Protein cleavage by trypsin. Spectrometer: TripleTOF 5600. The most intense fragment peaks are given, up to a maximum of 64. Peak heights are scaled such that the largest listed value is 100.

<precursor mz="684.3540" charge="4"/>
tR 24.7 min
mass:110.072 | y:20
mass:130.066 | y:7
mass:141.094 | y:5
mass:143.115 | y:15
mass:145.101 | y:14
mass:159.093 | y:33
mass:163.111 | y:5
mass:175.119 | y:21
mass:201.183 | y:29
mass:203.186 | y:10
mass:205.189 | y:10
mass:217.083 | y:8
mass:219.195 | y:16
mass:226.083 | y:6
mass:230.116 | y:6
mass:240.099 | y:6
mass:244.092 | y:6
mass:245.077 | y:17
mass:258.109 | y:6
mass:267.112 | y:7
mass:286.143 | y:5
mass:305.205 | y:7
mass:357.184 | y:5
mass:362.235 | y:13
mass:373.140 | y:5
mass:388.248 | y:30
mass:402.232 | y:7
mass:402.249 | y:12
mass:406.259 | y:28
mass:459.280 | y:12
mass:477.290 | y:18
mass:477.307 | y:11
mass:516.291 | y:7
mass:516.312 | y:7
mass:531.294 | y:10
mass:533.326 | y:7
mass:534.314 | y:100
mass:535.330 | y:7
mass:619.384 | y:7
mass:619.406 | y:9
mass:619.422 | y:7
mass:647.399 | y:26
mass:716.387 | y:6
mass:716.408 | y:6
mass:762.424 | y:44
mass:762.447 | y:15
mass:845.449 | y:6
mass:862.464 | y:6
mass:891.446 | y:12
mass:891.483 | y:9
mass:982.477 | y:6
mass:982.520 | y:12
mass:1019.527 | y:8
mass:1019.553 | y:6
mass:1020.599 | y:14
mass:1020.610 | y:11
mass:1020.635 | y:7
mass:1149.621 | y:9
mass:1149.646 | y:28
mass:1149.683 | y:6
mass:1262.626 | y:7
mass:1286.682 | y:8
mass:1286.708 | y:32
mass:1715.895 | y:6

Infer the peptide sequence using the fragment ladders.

Precursor record: m/z 684.3540 | charge 4+ | neutral mass 2733.387 Da.

y ions, from the C-terminus, starting at water plus a proton (19.018):
y1 175.119: +156.101 = R
y3 402.249: +227.130 = possibly A + R, or L/I + N, or Q + V (order not shown)
y4 531.294: +129.045 = E
y6 1020.610: +489.316 = possibly G + K(+304.21) (order not shown)
y7 1149.646: +129.036 = E
y8 1286.708: +137.062 = H
MH+ - last y ion: 1447.69 = a gap (residues unknown)

Take a proton (1.007) as the start and read the b series from the N-terminus:
b1 406.259: +405.252 = T with the terminal +304.21
b2 477.290: +71.031 = A
b3 534.314: +57.024 = G
b4 647.399: +113.085 = L/I
b5 762.424: +115.025 = D
b6 891.483: +129.059 = E
b7 1019.527: +128.044 = Q
b9 1262.626: +243.099 = possibly D + Q, or E + N, or G + W (order not shown)

Across the two ladders, b 1262.626 to the complement of y 1286.708: 186.07 = W

Together the steps give (itraq8)-TAGLDEQ<gap 243.099>WHE<gap 489.316>E<gap 227.130>R, with each open stretch written as its mass. L = Leu or Ile.

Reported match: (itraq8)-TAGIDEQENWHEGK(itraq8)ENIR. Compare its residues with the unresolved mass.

The gap of 243.099 is EN, calculated 243.086.
The gap of 489.316 is GK(itraq8), calculated 489.322.
The gap of 227.130 is NI, calculated 227.127.
The whole peptide comes to 2733.393 Da, against 2733.387 measured.

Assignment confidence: 99%
Peak assignments: y1 +R = 175.119 | y3 +NI = 402.249 | y4 +E = 531.294 | y6 +GK(itraq8) = 1020.610 | y7 +E = 1149.646 | y8 +H = 1286.708 | y11 +ENW = 1715.895 | b1 +(itraq8)-T = 406.259 | b2 +A = 477.290 | b3 +G = 534.314 | b4 +I = 647.399 | b5 +D = 762.424 | b6 +E = 891.483 | b7 +Q = 1019.527 | b9 +EN = 1262.626 | b2-H2O = 459.280 | b3-H2O = 516.312 | a4 = 619.406 | internal-DE-CO = 217.083 | internal-EN-H2O = 226.083 | internal-EQ-H2O = 240.099 | internal-EN = 244.092 | internal-DE = 245.077 | internal-EQ = 258.109 | immonium H = 110.072 | immonium W = 159.093